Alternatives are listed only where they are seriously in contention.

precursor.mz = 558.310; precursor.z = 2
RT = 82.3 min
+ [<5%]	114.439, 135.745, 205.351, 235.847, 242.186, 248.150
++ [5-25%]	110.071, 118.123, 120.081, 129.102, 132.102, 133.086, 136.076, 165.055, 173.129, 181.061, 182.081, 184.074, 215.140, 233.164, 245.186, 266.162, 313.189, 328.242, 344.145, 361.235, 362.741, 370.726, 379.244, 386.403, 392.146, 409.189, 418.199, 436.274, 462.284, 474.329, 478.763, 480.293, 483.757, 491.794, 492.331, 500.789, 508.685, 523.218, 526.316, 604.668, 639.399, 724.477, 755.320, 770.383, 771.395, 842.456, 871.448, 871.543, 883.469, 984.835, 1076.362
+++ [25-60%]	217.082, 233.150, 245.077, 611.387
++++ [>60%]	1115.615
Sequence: DEFIHKITL
Confidence: 0.99
Modifications: none
Elemental formula: C52H82N12O15
Explained intensity: 63%
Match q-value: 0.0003
Source protein: Calmodulin-like protein 4 (CALML4, Q96GE6)
Position in protein: 183-191
Taxon: Homo sapiens
Observed mass: 1114.605 Da
Assigned peaks: 110.071 = H immonium | 120.081 = F immonium | 132.102 = y1 | 215.140 = y2-H2O | 217.082 = a2 | 233.150 = y2 | 242.186 = int(KI) | 245.077 = b2 | 266.162 = int(HK) | 362.741 = y6++ | 379.244 = int(IHK) | 392.146 = b3 | 436.274 = y7++ | 474.329 = y4 | 480.293 = int(HKIT) | 483.757 = b8-H2O++ | 491.794 = y8-H2O++ | 492.331 = int(IHKI) | 500.789 = y8++ | 526.316 = int(FIHK) | 611.387 = y5 | 724.477 = y6 | 770.383 = b6 | 871.543 = y7 | 883.469 = b7 | 1115.615 = precursor

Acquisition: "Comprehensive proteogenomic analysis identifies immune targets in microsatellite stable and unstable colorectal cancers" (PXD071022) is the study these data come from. Organism: Homo sapiens. Experimental condition: material: primary tumor tissue (rectum); clinical group: rectum adenocarcinoma; extract: HLA class I peptides (W6/32 immunoprecipitation). No digest: the peptides were measured without adding a protease. Which instrument? Orbitrap Ascend.